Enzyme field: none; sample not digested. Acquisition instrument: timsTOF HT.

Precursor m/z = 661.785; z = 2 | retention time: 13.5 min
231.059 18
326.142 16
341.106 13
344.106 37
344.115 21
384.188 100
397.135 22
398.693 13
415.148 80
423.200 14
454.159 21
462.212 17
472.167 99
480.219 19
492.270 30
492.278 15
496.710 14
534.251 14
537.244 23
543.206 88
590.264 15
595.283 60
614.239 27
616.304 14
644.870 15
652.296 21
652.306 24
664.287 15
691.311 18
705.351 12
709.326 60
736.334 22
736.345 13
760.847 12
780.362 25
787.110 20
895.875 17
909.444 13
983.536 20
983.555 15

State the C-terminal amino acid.
Glycine, symbol G.

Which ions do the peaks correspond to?
384.188: y5
595.283: y8
652.306: y9
709.326: y10
780.362: y11
344.106: b3
415.148: b4
472.167: b5
543.206: b6
614.239: b7
397.135: b4-18
454.159: b5-18
231.059: int(DD)
423.200: int(PGGPGG)

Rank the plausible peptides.
1. [+42.0106]-ADDAGAAGGPGGPGGPG - confident, 99%

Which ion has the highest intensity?
m/z 384.188 = y5; the last 5 residues (PGGPG), charge 1+.